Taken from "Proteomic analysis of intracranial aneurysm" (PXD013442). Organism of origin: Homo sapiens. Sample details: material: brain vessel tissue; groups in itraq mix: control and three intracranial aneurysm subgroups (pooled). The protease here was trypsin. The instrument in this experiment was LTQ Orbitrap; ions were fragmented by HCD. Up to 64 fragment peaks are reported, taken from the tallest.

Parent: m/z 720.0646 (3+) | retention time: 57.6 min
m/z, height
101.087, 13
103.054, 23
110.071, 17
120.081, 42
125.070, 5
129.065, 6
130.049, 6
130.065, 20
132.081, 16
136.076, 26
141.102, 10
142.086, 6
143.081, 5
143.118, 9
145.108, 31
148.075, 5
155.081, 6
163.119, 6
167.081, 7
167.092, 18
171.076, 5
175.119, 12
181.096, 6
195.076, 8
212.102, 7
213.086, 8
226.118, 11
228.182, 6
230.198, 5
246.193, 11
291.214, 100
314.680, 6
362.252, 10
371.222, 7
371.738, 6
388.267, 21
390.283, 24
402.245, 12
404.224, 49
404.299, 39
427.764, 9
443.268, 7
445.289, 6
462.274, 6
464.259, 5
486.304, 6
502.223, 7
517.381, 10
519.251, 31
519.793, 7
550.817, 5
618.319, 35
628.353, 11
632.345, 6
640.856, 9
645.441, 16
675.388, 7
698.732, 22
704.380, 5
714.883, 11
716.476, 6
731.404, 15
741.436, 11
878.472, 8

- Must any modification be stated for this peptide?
  Yes. Modification(s): an iTRAQ 4-plex tag on the N-terminus.

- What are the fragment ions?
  {"175.119": "y1", "404.224": "y4", "519.251": "y5", "618.319": "y6", "731.404": "y7", "878.472": "y8", "628.353": "b4", "314.680": "b4^2+", "741.436": "b5", "371.222": "b5^2+", "427.764": "b6^2+", "640.856": "b10^2+", "502.223": "y5-NH3", "462.274": "b7-H2O^2+", "519.793": "b8-NH3^2+", "632.345": "b10-NH3^2+", "120.081": "imm. F", "145.108": "whole tag"}

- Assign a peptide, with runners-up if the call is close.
  - [iTRAQ4plex]-RPTELLSNPQFIVDGATR, probability 0.99

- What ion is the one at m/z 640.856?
  m/z 640.856 represents b10^2+, namely the first 10 residues (RPTELLSNPQ), charge 2+.

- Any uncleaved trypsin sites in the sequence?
  Zero.

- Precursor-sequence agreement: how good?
  The calculated m/z comes out at 720.0627, for an error of +2.6 ppm.